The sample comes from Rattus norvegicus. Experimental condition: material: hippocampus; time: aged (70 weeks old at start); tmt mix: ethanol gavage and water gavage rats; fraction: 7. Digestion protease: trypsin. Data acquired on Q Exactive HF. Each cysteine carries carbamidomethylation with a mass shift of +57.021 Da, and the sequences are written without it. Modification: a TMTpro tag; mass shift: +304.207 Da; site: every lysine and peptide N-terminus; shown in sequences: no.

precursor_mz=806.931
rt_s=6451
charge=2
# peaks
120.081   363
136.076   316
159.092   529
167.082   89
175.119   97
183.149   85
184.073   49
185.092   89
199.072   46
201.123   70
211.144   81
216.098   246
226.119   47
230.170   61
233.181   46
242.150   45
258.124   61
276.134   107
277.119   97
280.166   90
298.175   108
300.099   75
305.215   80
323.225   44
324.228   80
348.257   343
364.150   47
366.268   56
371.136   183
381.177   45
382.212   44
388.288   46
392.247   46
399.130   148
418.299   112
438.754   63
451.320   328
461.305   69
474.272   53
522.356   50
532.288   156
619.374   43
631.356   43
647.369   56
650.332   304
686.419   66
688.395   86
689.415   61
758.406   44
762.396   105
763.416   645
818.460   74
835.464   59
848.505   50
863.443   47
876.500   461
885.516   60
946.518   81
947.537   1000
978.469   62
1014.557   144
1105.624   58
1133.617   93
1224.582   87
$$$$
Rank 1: TEDLIAWVSQF
Probability correct: 99%
Alternatives: none close
Formula: C69[13C]7H114N14[15N]2O22 | Explained intensity: 49% | Bond coverage: 6 of 10 | From protein: Oxaloacetate tautomerase Fahd2a, mitochondrial (Fahd2a, B2RYW9) | Position in protein: 255-265 | Precursor neutral mass: 1611.847 Da | Order not fixed by the main ion series: T1-D3, S9-F11
What each peak is: imm. F = 120.081, imm. W = 159.092, int(SQ) = 216.098, int(AW) = 258.124, y2-H2O = 276.134, y2-NH3 = 277.119, cleaved tag = 305.215, y3-NH3 = 364.150, y3 = 381.177, b3 = 650.332, b4 = 763.416, a5 = 848.505, b5 = 876.500, b6 = 947.537, a7 = 1105.624, b7 = 1133.617